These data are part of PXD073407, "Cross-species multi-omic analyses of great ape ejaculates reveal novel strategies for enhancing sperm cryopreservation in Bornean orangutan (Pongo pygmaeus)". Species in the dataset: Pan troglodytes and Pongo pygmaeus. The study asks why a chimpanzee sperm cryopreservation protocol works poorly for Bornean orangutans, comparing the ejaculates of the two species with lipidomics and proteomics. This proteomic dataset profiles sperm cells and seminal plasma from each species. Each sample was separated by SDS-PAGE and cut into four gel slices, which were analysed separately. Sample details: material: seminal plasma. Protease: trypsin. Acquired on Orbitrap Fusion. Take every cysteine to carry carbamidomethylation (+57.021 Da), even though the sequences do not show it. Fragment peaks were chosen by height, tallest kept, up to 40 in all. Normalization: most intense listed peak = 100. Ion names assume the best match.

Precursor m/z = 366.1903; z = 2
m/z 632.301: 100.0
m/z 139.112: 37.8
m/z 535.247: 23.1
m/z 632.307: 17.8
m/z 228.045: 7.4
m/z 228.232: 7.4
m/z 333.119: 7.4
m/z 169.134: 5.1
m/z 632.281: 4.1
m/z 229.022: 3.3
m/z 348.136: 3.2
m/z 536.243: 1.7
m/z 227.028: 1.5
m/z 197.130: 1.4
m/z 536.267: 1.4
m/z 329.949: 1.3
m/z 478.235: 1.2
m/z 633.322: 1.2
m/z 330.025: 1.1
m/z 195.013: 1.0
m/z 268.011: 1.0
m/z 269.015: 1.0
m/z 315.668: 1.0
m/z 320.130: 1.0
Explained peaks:
mz,ion
632.301,y6
535.247,y5
169.134,a2
197.130,b2
478.235,y4
Leading candidate: VPGDSTR
Match probability: 80%
Close rivals: anything else (prob. 20%)